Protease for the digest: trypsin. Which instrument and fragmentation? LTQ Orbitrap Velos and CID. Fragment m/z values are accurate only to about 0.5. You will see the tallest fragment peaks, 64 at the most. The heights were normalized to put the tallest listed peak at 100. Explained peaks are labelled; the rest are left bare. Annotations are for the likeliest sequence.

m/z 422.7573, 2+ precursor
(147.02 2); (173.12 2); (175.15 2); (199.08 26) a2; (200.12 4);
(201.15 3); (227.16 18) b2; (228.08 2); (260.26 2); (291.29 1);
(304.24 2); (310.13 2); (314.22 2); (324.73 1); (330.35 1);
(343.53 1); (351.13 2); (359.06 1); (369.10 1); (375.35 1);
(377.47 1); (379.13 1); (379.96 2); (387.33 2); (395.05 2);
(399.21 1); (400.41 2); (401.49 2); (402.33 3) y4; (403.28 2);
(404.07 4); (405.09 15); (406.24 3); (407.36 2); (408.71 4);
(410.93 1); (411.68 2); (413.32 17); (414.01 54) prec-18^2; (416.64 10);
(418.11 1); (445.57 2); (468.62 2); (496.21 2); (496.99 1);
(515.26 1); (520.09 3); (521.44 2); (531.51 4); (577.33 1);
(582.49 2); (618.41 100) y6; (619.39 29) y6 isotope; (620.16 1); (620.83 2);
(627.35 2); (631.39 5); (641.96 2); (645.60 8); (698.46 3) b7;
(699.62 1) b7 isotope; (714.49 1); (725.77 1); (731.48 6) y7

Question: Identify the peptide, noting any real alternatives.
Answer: IISEAIAK
How sure: 98%

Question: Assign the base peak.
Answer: The peak at m/z 618.41 belongs to y6, i.e. the last 6 residues (SEAIAK), charge 1+.